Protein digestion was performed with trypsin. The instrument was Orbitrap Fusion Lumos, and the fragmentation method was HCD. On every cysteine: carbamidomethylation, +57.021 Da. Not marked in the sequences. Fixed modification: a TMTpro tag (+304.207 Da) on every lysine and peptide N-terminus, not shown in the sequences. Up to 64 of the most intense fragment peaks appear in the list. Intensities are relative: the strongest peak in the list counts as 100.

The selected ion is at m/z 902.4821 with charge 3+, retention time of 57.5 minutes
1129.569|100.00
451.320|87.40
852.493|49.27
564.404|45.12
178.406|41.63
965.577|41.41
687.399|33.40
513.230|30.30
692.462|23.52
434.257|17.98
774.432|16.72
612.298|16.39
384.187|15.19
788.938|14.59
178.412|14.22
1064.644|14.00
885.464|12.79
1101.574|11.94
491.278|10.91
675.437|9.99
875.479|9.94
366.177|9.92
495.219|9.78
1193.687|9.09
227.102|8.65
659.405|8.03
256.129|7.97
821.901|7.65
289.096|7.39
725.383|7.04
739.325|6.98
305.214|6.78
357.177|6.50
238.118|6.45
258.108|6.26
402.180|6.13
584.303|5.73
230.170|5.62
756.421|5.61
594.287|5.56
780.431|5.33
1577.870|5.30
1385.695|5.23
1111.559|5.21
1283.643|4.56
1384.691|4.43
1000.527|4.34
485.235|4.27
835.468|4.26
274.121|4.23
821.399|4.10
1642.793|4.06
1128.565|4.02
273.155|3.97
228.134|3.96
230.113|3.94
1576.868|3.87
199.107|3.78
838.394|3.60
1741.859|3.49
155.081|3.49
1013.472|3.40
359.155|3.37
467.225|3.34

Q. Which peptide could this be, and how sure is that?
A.
1) EGPVSEPEPGTQEVLCQLK, 99%

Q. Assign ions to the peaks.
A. 1129.569 b8; 451.320 y1; 852.493 y4; 564.404 y2; 965.577 y5; 687.399 b4; 513.230 int(PGTQE); 692.462 y3; 434.257 b1; 774.432 b5; 612.298 int(PGTQEV); 384.187 int(PGTQ); 788.938 y11++; 1064.644 y6; 885.464 b6-H2O; 1101.574 a8; 491.278 b2; 675.437 y3-NH3; 1193.687 y7; 227.102 int(EP); 659.405 a4; 256.129 int(PGT); 289.096 int(CQ); 305.214 intact tag; 357.177 int(QEV); 238.118 int(PGT-H2O); 258.108 int(QE); 402.180 int(LCQ); 756.421 b5-H2O; 780.431 y11-NH3++; 1577.870 y11 iso1; 1385.695 b11 iso1; 1111.559 b8-H2O; 1283.643 b10; 1384.691 b11; 1000.527 b7; 835.468 y4-NH3; 274.121 int(LC); 230.113 int(TQ); 1576.868 y11; 199.107 int(EP-CO); 155.081 int(GP); 359.155 int(TQE)

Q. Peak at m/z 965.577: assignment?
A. For m/z 965.577, the assignment is y5: the last 5 residues (LCQLK), charge 1+.